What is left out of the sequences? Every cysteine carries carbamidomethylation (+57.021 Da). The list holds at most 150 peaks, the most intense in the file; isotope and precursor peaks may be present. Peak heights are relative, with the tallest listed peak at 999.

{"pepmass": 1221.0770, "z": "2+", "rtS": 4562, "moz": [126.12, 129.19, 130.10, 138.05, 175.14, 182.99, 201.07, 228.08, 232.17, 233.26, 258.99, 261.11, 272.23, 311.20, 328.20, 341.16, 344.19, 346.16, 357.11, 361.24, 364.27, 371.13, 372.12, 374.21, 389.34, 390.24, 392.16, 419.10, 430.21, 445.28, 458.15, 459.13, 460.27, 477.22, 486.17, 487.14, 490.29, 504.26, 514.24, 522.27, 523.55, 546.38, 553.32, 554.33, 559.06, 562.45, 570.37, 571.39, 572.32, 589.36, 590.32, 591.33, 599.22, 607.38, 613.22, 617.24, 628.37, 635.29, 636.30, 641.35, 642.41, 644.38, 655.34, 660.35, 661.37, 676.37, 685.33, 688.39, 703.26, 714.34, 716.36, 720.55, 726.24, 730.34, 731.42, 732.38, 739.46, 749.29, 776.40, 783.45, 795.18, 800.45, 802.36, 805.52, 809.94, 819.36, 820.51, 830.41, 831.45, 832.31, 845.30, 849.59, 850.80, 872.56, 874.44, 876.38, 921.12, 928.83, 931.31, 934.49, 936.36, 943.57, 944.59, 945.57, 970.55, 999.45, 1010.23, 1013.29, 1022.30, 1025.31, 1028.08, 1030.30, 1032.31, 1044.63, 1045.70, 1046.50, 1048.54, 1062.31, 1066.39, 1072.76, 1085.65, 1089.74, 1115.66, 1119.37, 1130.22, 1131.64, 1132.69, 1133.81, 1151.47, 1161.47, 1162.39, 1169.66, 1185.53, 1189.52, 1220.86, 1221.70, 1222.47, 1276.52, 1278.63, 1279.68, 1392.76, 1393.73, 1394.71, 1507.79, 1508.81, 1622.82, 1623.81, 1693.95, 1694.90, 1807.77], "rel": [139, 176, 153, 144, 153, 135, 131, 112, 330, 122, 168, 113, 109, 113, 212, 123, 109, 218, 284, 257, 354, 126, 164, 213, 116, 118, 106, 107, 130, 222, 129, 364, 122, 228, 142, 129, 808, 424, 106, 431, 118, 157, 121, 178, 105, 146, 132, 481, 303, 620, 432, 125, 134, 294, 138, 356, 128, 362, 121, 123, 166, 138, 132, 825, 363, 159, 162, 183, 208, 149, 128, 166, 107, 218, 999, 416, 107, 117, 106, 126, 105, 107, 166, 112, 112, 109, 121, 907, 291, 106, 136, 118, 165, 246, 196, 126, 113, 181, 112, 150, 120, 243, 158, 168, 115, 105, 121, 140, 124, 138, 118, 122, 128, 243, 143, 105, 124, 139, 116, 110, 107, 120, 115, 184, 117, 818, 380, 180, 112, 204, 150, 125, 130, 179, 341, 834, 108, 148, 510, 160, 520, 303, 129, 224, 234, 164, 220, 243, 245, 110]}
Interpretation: SASEM(ox)ILADDNFSTIVAAVEEGR
Confidence in the match: 0.99
Runners-up: none in contention
PTMs: oxidation on M5 | Formula: C102H165N27O40S | Matched intensity: 42% | Bond coverage: 17 of 22 | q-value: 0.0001 | Protein match: Calcium-transporting ATPase (A0A913XKK2) | Species: Exaiptasia diaphana | Observed mass: 2440.139 Da
Assigned peaks: 175.14 y1 +R; 232.17 y2 +G; 361.24 y3 +E; 490.29 y4 +E; 589.36 y5 +V; 660.35 y6 +A; 731.42 y7 +A; 830.41 y8 +V; 943.57 y9 +I; 1044.63 y10 +T; 1131.64 y11 +S; 1278.63 y12 +F; 1392.76 y13 +N; 1507.79 y14 +D; 1622.82 y15 +D; 522.27 b5; 635.29 b6 +I; 819.36 b8 +LA; 934.49 b9 +D; 344.19 y3-NH3; 714.34 y7-NH3; 228.08 b3-H2O; 357.11 b4-H2O; 504.26 b5-H2O; 617.24 b6-H2O; 730.34 b7-H2O; 607.38 a6; 636.30 b6 13C; 661.37 y6 13C; 732.38 y7 13C; 831.45 y8 13C; 944.59 y9 13C; 1045.70 y10 13C; 1132.69 y11 13C; 1279.68 y12 13C; 1393.73 y13 13C; 1508.81 y14 13C

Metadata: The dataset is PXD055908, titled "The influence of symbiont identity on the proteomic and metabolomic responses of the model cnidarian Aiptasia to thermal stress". Taxon: Exaiptasia diaphana. Proteolysis: trypsin. Recorded with HCD fragmentation (instrument: Orbitrap Fusion Lumos). Fragment tolerance: 0.5 m/z.